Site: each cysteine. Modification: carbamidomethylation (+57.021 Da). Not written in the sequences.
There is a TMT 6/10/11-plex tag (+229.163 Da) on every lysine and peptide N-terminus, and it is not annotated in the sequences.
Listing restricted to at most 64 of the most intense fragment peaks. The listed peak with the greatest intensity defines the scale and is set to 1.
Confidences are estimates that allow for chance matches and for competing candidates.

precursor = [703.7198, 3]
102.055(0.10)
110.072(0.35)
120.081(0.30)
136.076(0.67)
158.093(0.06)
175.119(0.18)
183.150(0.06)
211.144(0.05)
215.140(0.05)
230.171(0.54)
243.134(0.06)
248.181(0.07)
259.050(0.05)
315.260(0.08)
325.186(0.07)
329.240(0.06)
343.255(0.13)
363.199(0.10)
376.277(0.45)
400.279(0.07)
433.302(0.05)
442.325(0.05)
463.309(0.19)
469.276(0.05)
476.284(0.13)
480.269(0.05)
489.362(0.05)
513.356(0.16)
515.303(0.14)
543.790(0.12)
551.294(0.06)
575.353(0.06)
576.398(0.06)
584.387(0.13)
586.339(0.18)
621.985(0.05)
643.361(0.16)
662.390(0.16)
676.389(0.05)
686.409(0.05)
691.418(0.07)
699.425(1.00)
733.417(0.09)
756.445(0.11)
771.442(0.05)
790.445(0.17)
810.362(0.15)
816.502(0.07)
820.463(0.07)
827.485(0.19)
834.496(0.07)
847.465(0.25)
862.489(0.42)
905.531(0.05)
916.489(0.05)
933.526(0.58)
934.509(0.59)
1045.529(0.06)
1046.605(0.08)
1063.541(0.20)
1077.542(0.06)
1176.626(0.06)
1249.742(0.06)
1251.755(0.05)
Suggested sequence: IGLADYALESGGASVISTR [99%]
Modified residues: only the fixed ones
Formula: C89[13C]4H154N23[15N]O31
Precursor mass error: +2.8 ppm
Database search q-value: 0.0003
Neutral mass: 2108.138 Da
Residues whose order the peaks leave open: A4-D5, E9-S10, S17-T18
Peak identities:
102.055(0.10) "imm. E"
110.072(0.35) "?"
120.081(0.30) "?"
136.076(0.67) "imm. Y"
158.093(0.06) "y(1)-NH3"
175.119(0.18) "y(1)"
183.150(0.06) "?"
211.144(0.05) "?"
215.140(0.05) "internal LE-CO"
230.171(0.54) "whole tag"
243.134(0.06) "internal LE"
248.181(0.07) "?"
259.050(0.05) "?"
315.260(0.08) "a(1)"
325.186(0.07) "?"
329.240(0.06) "?"
343.255(0.13) "b(1)"
363.199(0.10) "y(3)"
376.277(0.45) "?"
400.279(0.07) "b(2)"
433.302(0.05) "?"
442.325(0.05) "?"
463.309(0.19) "?"
469.276(0.05) "?"
476.284(0.13) "y(4)"
480.269(0.05) "?"
489.362(0.05) "?"
513.356(0.16) "b(3)"
515.303(0.14) "?"
543.790(0.12) "?"
551.294(0.06) "?"
575.353(0.06) "y(5)"
576.398(0.06) "?"
584.387(0.13) "?"
586.339(0.18) "?"
621.985(0.05) "?"
643.361(0.16) "?"
662.390(0.16) "y(6)"
676.389(0.05) "?"
686.409(0.05) "?"
691.418(0.07) "?"
699.425(1.00) "b(5)"
733.417(0.09) "y(7)"
756.445(0.11) "?"
771.442(0.05) "?"
790.445(0.17) "y(8)"
810.362(0.15) "?"
816.502(0.07) "?"
820.463(0.07) "?"
827.485(0.19) "?"
834.496(0.07) "a(6)"
847.465(0.25) "y(9)"
862.489(0.42) "b(6)"
905.531(0.05) "a(7)"
916.489(0.05) "y(10)-H2O"
933.526(0.58) "b(7)"
934.509(0.59) "?"
1045.529(0.06) "y(11)-H2O"
1046.605(0.08) "b(8)"
1063.541(0.20) "y(11)"
1077.542(0.06) "?"
1176.626(0.06) "y(12)"
1249.742(0.06) "?"
1251.755(0.05) "?"

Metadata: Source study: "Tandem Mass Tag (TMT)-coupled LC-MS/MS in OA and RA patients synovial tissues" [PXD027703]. Origin (species): Homo sapiens. Sample conditions: run type: fraction series; material: synovial tissue; mixed groups: rheumatoid arthritis pools and osteoarthritis pools; extract: high pH reversed-phase peptide fraction. The proteins underwent trypsin digestion. Instrument and fragmentation method: Q Exactive, HCD.